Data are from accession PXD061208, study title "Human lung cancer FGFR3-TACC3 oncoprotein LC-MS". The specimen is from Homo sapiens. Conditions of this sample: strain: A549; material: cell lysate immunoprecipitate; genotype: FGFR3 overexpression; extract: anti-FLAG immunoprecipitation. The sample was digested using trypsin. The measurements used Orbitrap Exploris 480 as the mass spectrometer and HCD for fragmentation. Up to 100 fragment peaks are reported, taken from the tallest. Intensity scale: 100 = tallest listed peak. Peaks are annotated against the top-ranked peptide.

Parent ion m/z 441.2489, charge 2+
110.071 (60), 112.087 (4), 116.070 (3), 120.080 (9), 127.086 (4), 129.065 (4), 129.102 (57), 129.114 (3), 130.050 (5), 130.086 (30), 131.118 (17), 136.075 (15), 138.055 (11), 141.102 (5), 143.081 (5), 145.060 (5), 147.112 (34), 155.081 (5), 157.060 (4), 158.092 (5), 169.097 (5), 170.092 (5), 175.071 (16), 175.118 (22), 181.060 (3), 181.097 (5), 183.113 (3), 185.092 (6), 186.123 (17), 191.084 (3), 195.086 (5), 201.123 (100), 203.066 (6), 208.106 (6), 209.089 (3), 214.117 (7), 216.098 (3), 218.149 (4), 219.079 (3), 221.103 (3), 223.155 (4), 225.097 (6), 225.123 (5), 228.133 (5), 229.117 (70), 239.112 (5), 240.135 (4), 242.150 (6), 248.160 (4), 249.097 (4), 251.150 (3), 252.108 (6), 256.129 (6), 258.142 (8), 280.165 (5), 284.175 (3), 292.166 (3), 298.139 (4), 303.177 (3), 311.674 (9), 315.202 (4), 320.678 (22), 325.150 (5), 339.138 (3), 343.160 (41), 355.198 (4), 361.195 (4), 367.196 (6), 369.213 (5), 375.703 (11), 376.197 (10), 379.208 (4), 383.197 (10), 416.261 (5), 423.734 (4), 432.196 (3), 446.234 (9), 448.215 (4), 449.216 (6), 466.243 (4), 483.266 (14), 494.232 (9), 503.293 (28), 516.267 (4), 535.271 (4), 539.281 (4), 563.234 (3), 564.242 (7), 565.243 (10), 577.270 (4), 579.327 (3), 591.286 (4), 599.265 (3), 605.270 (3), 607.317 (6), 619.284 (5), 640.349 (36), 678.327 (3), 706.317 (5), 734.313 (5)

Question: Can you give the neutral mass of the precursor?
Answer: 880.483 Da. Working: subtract the proton mass 1.00728 from the m/z, then multiply by 2.

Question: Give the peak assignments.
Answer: 175.12 (y1 +R) | 303.18 (y2 +Q) | 416.26 (y3 +L) | 503.29 (y4 +S) | 640.35 (y5 +H) | 320.68 (y5^2) | 242.15 (b2 +LQ) | 379.21 (b3 +H) | 466.24 (b4 +S) | 579.33 (b5 +L) | 158.09 (y1-NH3) | 311.67 (y5-H2O^2) | 375.70 (y6-H2O^2) | 376.20 (y6-NH3^2) | 225.12 (b2-NH3) | 361.20 (b3-H2O) | 449.22 (b4-NH3) | 110.07 (imm. H) | 112.09 (imm. R-NH3) | 129.11 (imm. R)

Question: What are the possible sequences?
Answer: LQHSLQR, highly likely

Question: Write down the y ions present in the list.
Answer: y1, y2, y3, y4 and y5.